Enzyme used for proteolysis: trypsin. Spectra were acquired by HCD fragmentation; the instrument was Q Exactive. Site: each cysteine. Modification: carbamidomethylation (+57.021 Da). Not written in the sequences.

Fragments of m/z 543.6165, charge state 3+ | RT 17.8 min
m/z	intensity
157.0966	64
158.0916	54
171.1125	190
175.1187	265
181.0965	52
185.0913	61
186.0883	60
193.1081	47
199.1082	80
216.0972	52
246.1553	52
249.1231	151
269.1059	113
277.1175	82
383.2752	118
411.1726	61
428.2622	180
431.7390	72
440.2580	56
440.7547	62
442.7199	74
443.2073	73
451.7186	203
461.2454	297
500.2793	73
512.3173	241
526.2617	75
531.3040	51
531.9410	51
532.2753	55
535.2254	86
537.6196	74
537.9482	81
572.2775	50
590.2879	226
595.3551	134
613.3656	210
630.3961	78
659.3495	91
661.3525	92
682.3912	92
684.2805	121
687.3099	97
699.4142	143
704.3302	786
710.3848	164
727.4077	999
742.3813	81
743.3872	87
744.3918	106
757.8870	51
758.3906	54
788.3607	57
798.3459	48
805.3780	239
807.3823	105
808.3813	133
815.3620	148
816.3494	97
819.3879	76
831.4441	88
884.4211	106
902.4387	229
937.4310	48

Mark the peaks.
[(727.4077, "b6"), (704.3302, "y6"), (461.2454, "y4"), (175.1187, "y1"), (512.3173, "b4"), (805.3780, "y7"), (902.4387, "y8"), (590.2879, "y5"), (613.3656, "b5"), (451.7186, "y8(2+)"), (171.1125, "internal PT-CO"), (710.3848, "b6-NH3"), (699.4142, "a6"), (595.3551, "b5-H2O"), (383.2752, "b3"), (884.4211, "y8-H2O"), (687.3099, "y6-NH3"), (199.1082, "internal PT"), (443.2073, "y8-NH3(2+)"), (158.0916, "y1-NH3"), (246.1553, "y2"), (216.0972, "internal TN"), (181.0965, "internal PT-H2O"), (572.2775, "y5-H2O")]

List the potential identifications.
#1 RLLETNPTNESQAR (high)

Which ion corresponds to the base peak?
The annotation at m/z 727.4077 is b6, which stands for the first 6 residues (RLLETN), charge 1+.

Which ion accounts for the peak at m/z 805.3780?
The m/z 805.3780 peak is y7, meaning the last 7 residues (TNESQAR), charge 1+.

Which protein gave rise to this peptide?
Coatomer subunit alpha (LOC104238264, A0A1U7XVB3, Nicotiana sylvestris), residues 1121 to 1134; the same sequence is also encoded elsewhere (other genes: 2).

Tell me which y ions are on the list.
y1, y2, y4, y5, y6, y7 and y8.